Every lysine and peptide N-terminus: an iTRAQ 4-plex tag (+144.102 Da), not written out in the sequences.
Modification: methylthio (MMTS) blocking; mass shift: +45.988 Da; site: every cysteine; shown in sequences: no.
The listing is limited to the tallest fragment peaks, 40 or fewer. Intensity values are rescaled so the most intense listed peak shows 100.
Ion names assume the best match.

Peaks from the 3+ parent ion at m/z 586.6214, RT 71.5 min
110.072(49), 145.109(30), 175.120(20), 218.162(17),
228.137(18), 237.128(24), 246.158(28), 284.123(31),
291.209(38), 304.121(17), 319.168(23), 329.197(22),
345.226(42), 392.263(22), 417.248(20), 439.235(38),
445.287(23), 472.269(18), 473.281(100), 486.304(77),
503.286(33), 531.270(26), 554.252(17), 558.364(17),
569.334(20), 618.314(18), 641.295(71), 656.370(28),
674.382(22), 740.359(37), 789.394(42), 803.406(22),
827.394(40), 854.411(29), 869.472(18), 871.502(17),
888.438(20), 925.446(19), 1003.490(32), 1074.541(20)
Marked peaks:
| m/z | ion |
|---|---|
| 175.120 | y1+ |
| 439.235 | y3+ |
| 554.252 | y4+ |
| 641.295 | y5+ |
| 740.359 | y6+ |
| 827.394 | y7+ |
| 486.304 | b3+ |
| 674.382 | b5+ |
| 569.334 | b4-H2O+ |
| 656.370 | b5-H2O+ |
| 145.109 | cleaved tag |
Leading candidate: ILDTSEQSVSDTYR
Probability correct: 95%
Competing matches: LLDTSEQSVSDTYR (5%)
Modified residues: only the fixed ones; Chemical formula: C71[13C]3H120N19[15N]O29; Theoretical neutral mass: 1756.8601 Da; Error: -10.1 ppm; Share of listed intensity explained: 33%; Cleavages seen: 8 of 13; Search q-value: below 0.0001; Measured neutral mass: 1756.842 Da

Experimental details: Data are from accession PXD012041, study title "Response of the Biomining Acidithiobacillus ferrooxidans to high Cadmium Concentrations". The sample under study is from Acidithiobacillus ferrooxidans ATCC 53993. The sample: strain: ATCC 53993; material: cells; itraq mix: control (114), adapted to 100 mM CdSO4 (115), 60 min shock in 75 mM CdSO4 (116). The digest was prepared with trypsin. Run on TripleTOF 5600.